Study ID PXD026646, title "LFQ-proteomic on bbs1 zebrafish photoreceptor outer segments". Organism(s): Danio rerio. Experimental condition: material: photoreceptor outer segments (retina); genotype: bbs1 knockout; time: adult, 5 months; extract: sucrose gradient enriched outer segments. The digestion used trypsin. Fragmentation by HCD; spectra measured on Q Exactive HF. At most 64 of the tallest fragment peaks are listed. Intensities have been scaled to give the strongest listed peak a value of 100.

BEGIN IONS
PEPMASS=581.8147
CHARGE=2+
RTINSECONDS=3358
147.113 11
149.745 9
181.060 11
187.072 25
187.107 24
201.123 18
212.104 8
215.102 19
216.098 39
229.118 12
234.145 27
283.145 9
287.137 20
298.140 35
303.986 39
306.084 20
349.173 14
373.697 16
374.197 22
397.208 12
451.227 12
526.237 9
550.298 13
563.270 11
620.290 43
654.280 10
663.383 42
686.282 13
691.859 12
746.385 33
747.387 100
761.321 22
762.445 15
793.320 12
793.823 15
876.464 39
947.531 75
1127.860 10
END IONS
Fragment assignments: 216.098 b(2)+, 287.137 b(3)+, 451.227 y(3)+, 550.298 y(4)+, 663.383 y(5)+, 762.445 y(6)+, 947.531 y(8)+
First choice: SQANVIVFER - 0.99
Modified residues: none
Elemental formula: C51H83N15O16
Calculated monoisotopic mass: 1161.6142 Da
Mass error: +0.5 ppm
Matched intensity: 25%
Cleavages seen: 6 of 9
Taxon: Danio rerio
Neutral mass: 1161.615 Da